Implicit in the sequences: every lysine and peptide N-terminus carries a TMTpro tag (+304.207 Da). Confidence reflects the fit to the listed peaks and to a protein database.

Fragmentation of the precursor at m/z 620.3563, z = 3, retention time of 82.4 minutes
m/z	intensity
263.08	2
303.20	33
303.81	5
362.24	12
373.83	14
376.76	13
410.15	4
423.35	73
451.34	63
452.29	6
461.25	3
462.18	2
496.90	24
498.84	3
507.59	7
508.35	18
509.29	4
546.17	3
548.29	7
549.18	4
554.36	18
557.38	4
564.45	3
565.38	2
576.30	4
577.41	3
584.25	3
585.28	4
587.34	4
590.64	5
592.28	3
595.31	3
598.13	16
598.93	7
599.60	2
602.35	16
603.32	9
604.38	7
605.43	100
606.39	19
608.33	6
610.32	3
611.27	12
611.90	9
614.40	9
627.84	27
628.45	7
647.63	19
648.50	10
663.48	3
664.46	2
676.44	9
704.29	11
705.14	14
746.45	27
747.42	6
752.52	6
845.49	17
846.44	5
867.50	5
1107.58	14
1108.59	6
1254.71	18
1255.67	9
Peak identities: 451.34 -> y1 +K | 508.35 -> y2 +G | 605.43 -> y3 +P | 303.20 -> y3^2 | 752.52 -> y4 +F | 376.76 -> y4^2 | 867.50 -> y5 +D | 557.38 -> y7^2 +VF | 548.29 -> b2 +EN | 746.45 -> b4 +VV | 373.83 -> b4^2 | 845.49 -> b5 +V | 423.35 -> b5^2 | 496.90 -> b6^2 +F | 1107.58 -> b7 +D | 554.36 -> b7^2 | 1254.71 -> b8 +F | 627.84 -> b8^2 | 676.44 -> b9^2 +P | 705.14 -> b10^2 +G | 498.84 -> y6-18^2 | 614.40 -> prec-18^3 | 452.29 -> y1 iso1 | 509.29 -> y2 iso1 | 606.39 -> y3 iso1 | 747.42 -> b4 iso1 | 846.44 -> b5 iso1 | 1108.59 -> b7 iso1 | 1255.67 -> b8 iso1
Candidate: ENVVVFDFPGK, 0.99
Modifications: only the fixed ones
Monoisotopic mass: 1858.0486 Da
Precursor error: -0.8 ppm
Intensity explained: 73%
Bond coverage: 8 of 10
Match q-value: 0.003
Residues whose order the peaks leave open: E1-N2

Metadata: The sample material stems from Drosophila melanogaster. The protease here was trypsin. The instrument in this experiment was Orbitrap Fusion Lumos; ions were fragmented by CID. The fragment scans are low resolution (about ±0.5 m/z).